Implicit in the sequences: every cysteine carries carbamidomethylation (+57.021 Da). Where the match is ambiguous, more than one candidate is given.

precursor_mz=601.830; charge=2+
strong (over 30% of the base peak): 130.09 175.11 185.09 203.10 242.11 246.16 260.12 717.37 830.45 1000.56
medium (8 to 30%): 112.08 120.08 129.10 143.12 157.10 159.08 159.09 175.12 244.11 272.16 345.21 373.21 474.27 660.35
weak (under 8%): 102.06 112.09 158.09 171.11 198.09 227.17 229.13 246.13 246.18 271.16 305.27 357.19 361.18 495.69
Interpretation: TTGLLGWIDAR
Certainty: near certain
Calculated mass: 1201.6455 Da | Bonds covered: 9 of 10 | Organism: Cupriavidus necator | Precursor neutral mass: 1201.645 Da
Interpreted peaks:
112.09,R-NH3 immonium
143.12,int(GL-CO)
158.09,y(1)-NH3
159.08,int(TG)
159.09,W immonium
171.11,int(GL)
175.11,a(2)
175.12,y(1)
185.09,b(2)-H2O
203.10,b(2)
227.17,int(LL)
229.13,y(2)-NH3
242.11,b(3)-H2O
244.11,int(GW)
246.16,y(2)
260.12,b(3)
272.16,int(TGL)
345.21,a(4)
357.19,int(LGW)
361.18,y(3)
373.21,b(4)
474.27,y(4)
660.35,y(5)
717.37,y(6)
830.45,y(7)
1000.56,y(9)

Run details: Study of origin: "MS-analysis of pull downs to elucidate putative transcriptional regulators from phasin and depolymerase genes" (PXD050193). Source species: Cupriavidus necator H16. Promoter pull-down assays with crude protein extracts of a Ralstonia eutropha (Cupriavidus necator) H16-derived PHA copolymer-producing strain were used to find putative transcriptional regulators of the phasin gene phaP1 and the depolymerase genes phaZ3 and phaZ5. Extracts came from the growth phase (24 h, basal PHA) and the PHA-accumulation phase (72 h) on canola oil. Biotinylated promoter DNA on streptavidin magnetic beads pulled down proteins from French-press lysates. Eluates were separated by SDS-PAGE, then in-gel reduced, alkylated and trypsin-digested, and desalted on C18 StageTips. Analysis used a 50 cm C18 nanoLC column on a Q Exactive HF, DDA top10 HCD. Conditions of this sample: strain: Re2058/pCB113 (derived from H16); material: promoter pull-down eluate from crude protein extract; medium: mineral salts medium with canola oil and urea; treatment: promoter DNA pull-down. The proteins had been digested by trypsin. What were the spectra measured on? Q Exactive HF. Fragments with a clear isotope pattern were recalculated as singly charged ions.